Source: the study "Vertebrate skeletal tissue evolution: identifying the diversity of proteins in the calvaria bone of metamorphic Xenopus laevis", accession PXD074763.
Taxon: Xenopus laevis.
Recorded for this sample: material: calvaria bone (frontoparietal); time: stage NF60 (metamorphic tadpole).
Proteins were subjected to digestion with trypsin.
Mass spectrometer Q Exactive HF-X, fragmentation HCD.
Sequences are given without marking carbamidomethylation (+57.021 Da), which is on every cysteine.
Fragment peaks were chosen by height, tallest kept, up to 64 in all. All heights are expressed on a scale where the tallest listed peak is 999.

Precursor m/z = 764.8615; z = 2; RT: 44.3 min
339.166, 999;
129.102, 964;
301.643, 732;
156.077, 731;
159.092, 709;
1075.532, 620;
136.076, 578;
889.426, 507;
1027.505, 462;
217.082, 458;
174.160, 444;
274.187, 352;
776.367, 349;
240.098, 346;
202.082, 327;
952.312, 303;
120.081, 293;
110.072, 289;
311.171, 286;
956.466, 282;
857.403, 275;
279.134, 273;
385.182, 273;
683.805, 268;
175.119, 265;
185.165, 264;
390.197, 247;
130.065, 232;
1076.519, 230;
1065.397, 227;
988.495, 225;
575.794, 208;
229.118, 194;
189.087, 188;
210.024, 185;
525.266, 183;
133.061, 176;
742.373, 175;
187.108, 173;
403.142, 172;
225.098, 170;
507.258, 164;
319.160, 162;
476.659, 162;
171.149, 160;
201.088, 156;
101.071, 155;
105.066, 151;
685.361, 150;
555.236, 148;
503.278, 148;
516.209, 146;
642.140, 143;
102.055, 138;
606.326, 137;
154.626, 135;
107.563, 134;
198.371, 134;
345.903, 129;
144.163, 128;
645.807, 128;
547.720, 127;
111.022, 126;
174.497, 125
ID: SEADVAVDLIN[Ammonia-loss]EDR (prob. 0.40) / something unlisted (prob. 0.60)
Annotation: 1027.505: y_9; 217.082: b_2; 956.466: y_8; 857.403: y_7; 175.119: y_1; 189.087: a_2; 742.373: y_6; 403.142: b_4; 555.236: b_6-H2O; 516.209: y_4; 102.055: imm E